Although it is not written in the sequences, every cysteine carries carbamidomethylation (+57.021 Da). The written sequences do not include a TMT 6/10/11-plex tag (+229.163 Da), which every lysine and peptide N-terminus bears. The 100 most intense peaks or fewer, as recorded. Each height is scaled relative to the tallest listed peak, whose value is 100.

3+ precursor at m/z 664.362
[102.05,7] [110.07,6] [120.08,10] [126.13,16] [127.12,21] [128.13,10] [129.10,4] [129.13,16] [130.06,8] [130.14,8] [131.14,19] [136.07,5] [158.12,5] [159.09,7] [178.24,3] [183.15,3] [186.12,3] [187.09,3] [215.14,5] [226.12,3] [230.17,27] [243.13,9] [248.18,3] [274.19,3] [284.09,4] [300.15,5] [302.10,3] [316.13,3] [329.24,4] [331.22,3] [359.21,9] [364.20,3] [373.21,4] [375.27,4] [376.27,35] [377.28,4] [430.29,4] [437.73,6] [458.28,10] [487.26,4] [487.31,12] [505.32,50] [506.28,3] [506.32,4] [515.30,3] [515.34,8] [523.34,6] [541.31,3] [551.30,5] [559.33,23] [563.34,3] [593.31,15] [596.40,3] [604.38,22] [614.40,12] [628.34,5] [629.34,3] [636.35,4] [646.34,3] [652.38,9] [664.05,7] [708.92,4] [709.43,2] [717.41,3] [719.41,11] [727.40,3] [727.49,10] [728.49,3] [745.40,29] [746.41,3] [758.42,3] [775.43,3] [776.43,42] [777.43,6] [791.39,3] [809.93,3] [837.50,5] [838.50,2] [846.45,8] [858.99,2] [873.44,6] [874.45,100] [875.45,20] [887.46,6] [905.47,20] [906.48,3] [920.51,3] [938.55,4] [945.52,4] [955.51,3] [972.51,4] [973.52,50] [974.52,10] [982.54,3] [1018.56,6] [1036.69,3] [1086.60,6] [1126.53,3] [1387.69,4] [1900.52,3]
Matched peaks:
376.27 y1
505.32 y2
604.38 y3
719.41 y4
776.43 y5
905.47 y6
1018.56 y7
359.21 b1
458.28 b2
559.33 b3
745.40 b4
874.45 b5
973.52 b6
1086.60 b7
1387.69 b10
487.31 y2-H2O
758.42 y5-H2O
887.46 y6-H2O
541.31 b3-H2O
727.40 b4-H2O
955.51 b6-H2O
331.22 a1
430.29 a2
717.41 a4
846.45 a5
945.52 a6
215.14 internal LE-CO
243.13 internal LE
284.09 internal EGD-H2O
300.15 internal LEG
302.10 internal EGD
316.13 internal WE
102.05 imm. E
159.09 imm. W
230.17 whole tag
126.13 tag reporter
127.12 tag reporter
128.13 tag reporter
129.13 tag reporter
130.14 tag reporter
131.14 tag reporter
377.28 y1 13C
506.32 y2 13C
746.41 b4 13C
777.43 y5 13C
875.45 b5 13C
906.48 y6 13C
974.52 b6 13C
Peptide call: EVTWEVLEGDVEK
Confidence: 0.99
Not ruled out: none found
Modifications: only the fixed ones
Monoisotopic mass: 1990.0665 Da
Bonds covered: 12 of 12
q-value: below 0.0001
From protein: Small RNA binding exonuclease protection factor La (SSB, A0ABI7ZJN1)
Location: 300-312
Observed mass: 1990.064 Da

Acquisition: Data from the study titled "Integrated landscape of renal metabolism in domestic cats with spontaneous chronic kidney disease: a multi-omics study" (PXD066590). The origin of the sample is Felis catus. Sample conditions: material: kidney cortex. The proteins were cleaved with trypsin. MS used: Orbitrap Fusion Lumos.